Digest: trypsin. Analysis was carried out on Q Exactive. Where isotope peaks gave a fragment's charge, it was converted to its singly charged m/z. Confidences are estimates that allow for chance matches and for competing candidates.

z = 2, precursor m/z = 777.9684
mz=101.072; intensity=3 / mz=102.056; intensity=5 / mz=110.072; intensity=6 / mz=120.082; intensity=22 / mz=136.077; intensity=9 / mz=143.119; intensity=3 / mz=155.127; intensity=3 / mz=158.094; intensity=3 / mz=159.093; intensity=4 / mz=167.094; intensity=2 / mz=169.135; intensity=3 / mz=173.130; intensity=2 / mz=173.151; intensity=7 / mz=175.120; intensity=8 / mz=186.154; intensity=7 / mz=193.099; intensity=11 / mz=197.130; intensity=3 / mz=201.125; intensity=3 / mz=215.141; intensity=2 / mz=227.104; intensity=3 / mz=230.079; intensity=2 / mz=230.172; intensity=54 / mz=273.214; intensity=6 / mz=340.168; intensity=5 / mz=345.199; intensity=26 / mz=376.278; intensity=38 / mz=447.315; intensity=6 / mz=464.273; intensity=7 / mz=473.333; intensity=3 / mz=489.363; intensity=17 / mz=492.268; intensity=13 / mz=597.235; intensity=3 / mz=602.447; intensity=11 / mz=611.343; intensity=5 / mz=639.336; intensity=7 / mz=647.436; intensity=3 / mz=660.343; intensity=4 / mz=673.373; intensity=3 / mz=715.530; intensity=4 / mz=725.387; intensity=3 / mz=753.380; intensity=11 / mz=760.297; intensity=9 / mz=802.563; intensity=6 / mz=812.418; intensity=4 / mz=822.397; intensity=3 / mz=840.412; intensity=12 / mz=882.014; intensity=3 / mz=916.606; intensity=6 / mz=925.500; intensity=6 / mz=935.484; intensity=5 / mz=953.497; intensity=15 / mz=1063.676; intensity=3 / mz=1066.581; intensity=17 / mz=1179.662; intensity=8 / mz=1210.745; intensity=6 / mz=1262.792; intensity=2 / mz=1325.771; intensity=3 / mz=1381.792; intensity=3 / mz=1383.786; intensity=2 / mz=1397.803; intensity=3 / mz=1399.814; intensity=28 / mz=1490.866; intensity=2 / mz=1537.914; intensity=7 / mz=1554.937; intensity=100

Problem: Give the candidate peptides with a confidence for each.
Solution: (tmt)-DFFNSLLLK(tmt), very high

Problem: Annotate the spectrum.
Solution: imm. F 120.082 | internal-SL-CO 173.130 | internal-SL 201.125 | intact tag 230.172 | b1 345.199 | y1 376.278 | a2 464.273 | y2 489.363 | b2 492.268 | y3 602.447 | a3 611.343 | b3 639.336 | y4 715.530 | a4 725.387 | b4 753.380 | y5 802.563 | a5 812.418 | b5-H2O 822.397 | b5 840.412 | y6 916.606 | a6 925.500 | b6-H2O 935.484 | b6 953.497 | y7 1063.676 | b7 1066.581 | b8 1179.662 | y8 1210.745 | precursor 1554.937

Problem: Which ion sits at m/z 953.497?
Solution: m/z 953.497 is assigned as b6, that is, the first 6 residues (DFFNSL), charge 1+.

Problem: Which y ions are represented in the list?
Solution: y1, y2, y3, y4, y5, y6, y7 and y8.